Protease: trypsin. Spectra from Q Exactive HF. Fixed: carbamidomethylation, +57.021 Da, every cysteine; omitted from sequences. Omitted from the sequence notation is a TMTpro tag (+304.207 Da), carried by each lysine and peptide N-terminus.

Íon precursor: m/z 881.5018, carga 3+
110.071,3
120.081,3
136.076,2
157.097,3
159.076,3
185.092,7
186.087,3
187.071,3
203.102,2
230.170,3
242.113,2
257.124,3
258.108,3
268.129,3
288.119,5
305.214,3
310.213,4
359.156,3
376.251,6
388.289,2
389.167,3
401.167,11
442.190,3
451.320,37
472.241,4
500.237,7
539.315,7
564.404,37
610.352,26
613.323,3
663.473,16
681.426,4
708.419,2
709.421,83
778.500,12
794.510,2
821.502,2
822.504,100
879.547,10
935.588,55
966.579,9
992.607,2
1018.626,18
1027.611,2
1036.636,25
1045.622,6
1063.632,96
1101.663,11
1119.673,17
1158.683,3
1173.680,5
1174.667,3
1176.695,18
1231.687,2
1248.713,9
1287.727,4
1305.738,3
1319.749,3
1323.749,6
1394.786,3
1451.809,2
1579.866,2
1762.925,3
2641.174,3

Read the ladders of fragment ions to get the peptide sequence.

The precursor, m/z 881.5018 with charge state 3+, has neutral mass 2641.484 Da.

y series, read from the C-terminus, beginning at water plus a proton (19.018):
y1 451.320: +432.302 = K(+304.21)
y2 564.404: +113.084 = L/I
y3 663.473: +99.069 = V
y4 778.500: +115.027 = D
y5 879.547: +101.047 = T
y6 966.579: +87.032 = S
y7 1063.632: +97.053 = P
y9 1248.713: +185.081 = possibly A + N, or G + Q
y10 1319.749: +71.036 = A
Mass difference, last y ion to MH+: 1322.74 = an unassigned stretch

b series (read from the N-terminus; start 1.007, a proton):
b1 376.251: +375.244 = A with the terminal +304.21
b2 539.315: +163.064 = Y
b3 610.352: +71.037 = A
b4 709.421: +99.069 = V
b5 822.504: +113.083 = L/I
b6 935.588: +113.084 = L/I
b7 1036.636: +101.048 = T
b? 1323.749: +287.113 = possibly T + W
b? 1394.786: +71.037 = A
b? 1451.809: +57.023 = G
b? 1579.866: +128.057 = Q

So far the sequence reads AYAVLLT[gap 287.113]AGQPSTDVLK, with masses in place of the unread parts. Read L as L or I.

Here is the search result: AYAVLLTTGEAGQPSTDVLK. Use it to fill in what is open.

TGE weighs 287.112, for the gap of 287.113.
Its calculated mass is 2641.482 Da, and the precursor gives 2641.484.

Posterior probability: 0.99
Peak identities: 451.32 y1 | 564.40 y2 | 663.47 y3 | 778.50 y4 | 879.55 y5 | 966.58 y6 | 1063.63 y7 | 1248.71 y9 | 1319.75 y10 | 376.25 b1 | 539.32 b2 | 610.35 b3 | 709.42 b4 | 822.50 b5 | 935.59 b6 | 1036.64 b7 | 1323.75 b10 | 1394.79 b11 | 1451.81 b12 | 1579.87 b13 | 1045.62 y7-H2O | 1173.68 y8-H2O | 1174.67 y8-NH3 | 1231.69 y9-NH3 | 1018.63 b7-H2O | 1119.67 b8-H2O | 1176.70 b9-H2O | 1305.74 b10-H2O | 681.43 a4 | 794.51 a5 | 157.10 int PS-CO | 159.08 int TG | 185.09 int PS | 186.09 int GQ | 187.07 int GE | 203.10 int TT | 257.12 int AGQ | 258.11 int GEA | 288.12 int TGE | 359.16 int TGEA | 389.17 int TTGE | 401.17 int PSTD | 500.24 int PSTDV | 613.32 int PSTDVL | 136.08 imm Y | 305.21 cleaved tag